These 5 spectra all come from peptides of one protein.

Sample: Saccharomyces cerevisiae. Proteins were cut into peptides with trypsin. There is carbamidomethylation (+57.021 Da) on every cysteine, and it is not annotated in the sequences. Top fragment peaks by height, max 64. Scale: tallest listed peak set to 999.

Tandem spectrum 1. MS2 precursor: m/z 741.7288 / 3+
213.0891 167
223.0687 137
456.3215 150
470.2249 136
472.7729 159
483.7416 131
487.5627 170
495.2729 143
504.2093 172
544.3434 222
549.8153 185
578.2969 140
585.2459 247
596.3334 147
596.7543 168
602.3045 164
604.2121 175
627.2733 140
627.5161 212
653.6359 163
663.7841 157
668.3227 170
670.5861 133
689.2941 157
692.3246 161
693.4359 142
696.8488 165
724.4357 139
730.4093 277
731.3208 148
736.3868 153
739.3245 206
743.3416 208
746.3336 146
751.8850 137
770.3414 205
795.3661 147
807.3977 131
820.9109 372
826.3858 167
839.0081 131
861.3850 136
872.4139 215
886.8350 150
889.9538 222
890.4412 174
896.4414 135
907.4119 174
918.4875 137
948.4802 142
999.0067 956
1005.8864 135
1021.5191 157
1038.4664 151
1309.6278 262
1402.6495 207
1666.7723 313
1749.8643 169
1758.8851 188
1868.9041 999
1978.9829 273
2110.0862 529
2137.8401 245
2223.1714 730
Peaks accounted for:
456.3215: b4
470.2249: int PDKE
495.2729: int KTQH
544.3434: y5
696.8488: b12²⁺
730.4093: y7
751.8850: y14²⁺
889.9538: b16²⁺
918.4875: y9
999.0067: y18²⁺
1749.8643: y16-H2O
1868.9041: y17
1978.9829: y18-H2O
2110.0862: y19
2223.1714: prec
Candidate peptides:
- IIKTQHPDKEDSTADVNIAK, 99%

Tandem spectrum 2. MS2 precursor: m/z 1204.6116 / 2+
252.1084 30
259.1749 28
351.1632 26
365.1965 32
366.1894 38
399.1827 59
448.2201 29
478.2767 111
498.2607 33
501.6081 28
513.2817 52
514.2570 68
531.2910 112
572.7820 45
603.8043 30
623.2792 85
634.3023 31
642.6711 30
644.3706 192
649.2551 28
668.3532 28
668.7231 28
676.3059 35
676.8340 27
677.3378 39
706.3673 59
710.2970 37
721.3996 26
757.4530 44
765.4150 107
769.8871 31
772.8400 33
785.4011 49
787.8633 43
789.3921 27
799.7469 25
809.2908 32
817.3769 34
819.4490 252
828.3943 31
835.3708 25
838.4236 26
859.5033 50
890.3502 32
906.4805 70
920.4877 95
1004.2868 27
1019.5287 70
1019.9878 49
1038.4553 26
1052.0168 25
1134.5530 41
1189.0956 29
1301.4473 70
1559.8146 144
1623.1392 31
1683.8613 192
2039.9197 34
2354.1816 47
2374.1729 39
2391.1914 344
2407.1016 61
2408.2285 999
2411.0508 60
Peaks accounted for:
252.1084: b2
365.1965: b3
478.2767: b4
513.2817: y4-H2O
514.2570: y4-NH3
531.2910: y4
644.3706: y5
706.3673: b6
757.4530: y6
817.3769: b15-H2O²⁺
819.4490: b7
906.4805: b8
1134.5530: b10
2408.2285: prec
Candidate peptides:
- HNLINNISNNSNQSTIIQQQK, 99%

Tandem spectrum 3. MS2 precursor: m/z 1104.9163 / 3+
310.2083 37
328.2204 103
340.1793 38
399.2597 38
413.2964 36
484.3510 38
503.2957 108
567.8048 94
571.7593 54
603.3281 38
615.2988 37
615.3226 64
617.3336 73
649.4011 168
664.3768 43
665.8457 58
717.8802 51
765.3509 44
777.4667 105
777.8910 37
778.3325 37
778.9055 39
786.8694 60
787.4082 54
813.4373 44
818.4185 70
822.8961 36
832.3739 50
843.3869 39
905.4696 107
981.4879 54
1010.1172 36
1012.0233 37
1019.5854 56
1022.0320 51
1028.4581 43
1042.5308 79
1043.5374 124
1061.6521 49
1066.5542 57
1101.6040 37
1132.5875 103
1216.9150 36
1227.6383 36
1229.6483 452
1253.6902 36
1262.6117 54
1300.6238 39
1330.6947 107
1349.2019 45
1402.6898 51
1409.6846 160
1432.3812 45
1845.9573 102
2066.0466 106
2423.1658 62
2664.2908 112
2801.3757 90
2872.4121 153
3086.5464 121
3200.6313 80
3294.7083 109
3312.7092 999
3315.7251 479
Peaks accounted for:
310.2083: b3-H2O
328.2204: b3
399.2597: int ITIA
503.2957: y4
567.8048: b10²⁺
603.3281: b11²⁺
615.3226: y11²⁺
649.4011: b6
665.8457: y12²⁺
777.4667: b7
777.8910: b14²⁺
818.4185: b15-H2O²⁺
905.4696: y8
1019.5854: b9
1042.5308: b19²⁺
1132.5875: y10
1229.6483: y11
1330.6947: y12
1845.9573: y17
2066.0466: b19-H2O
2423.1658: y22
2664.2908: y24
2801.3757: y25
2872.4121: y26
3086.5464: y28
3312.7092: prec
Candidate peptides:
- LITIAHQIEDAFDSVSNKTPINSISDLQSR, 99%

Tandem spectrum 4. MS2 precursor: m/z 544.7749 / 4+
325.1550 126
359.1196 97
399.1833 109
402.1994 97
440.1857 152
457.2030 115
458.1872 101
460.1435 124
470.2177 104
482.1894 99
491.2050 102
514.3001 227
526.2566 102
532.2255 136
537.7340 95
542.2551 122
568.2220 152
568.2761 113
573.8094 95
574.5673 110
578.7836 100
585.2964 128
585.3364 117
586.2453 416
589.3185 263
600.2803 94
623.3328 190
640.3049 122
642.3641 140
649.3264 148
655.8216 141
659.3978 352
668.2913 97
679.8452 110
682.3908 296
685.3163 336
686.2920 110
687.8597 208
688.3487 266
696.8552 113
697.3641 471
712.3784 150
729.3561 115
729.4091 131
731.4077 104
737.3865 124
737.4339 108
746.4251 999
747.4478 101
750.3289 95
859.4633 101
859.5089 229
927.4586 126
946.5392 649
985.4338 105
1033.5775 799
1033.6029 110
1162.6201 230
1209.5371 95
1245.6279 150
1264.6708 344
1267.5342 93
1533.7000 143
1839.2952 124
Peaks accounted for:
359.1196: int DNE
402.1994: int SISN
457.2030: b4
458.1872: int DNEV
586.2453: b5
623.3328: y11-H2O²⁺
642.3641: y5-NH3
659.3978: y5
668.2913: b6-NH3
685.3163: b6
688.3487: y12-NH3²⁺
696.8552: y12²⁺
737.3865: y13-H2O²⁺
746.4251: y6
859.5089: y7
946.5392: y8
1033.5775: y9
1162.6201: y10
Candidate peptides:
- NLDNEVVETESSISNNKKR, 99%

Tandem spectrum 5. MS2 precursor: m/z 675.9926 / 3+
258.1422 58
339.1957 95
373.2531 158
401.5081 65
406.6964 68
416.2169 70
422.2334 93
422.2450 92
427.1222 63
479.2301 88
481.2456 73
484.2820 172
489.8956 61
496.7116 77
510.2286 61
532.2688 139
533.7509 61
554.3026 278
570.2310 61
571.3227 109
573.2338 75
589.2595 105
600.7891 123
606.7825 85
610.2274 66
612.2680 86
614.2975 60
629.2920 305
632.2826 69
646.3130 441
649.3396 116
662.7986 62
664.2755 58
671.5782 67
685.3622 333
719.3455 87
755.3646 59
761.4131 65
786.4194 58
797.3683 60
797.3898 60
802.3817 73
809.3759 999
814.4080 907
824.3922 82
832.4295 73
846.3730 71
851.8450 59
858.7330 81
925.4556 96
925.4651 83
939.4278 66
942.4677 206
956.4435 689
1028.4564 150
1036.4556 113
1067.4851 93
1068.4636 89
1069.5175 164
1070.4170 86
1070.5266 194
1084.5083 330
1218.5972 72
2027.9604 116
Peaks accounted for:
258.1422: y2-H2O
484.2820: b4
532.2688: y4
533.7509: y8-H2O²⁺
554.3026: b5-NH3
571.3227: b5
600.7891: b10-NH3²⁺
606.7825: y9²⁺
629.2920: y5-NH3
646.3130: y5
662.7986: y10-NH3²⁺
685.3622: b6
797.3683: b7-NH3
809.3759: y6
814.4080: b7
925.4556: b8-NH3
939.4278: y7-NH3
942.4677: b8
956.4435: y7
1067.4851: y8-NH3
1070.5266: b9
1084.5083: y8
Candidate peptides:
- KLNQSNEQQFYNQQEK, 99%

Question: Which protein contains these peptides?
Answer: Regulatory protein SWI4 (SWI4, P25302).

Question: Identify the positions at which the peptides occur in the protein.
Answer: HNLINNISNNSNQSTIIQQQK (245-265), KLNQSNEQQFYNQQEK (376-391), IIKTQHPDKEDSTADVNIAK (733-752), NLDNEVVETESSISNNKKR (893-911), LITIAHQIEDAFDSVSNKTPINSISDLQSR (912-941).

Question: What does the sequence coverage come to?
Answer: 106 of 1093 amino acid residues (10%).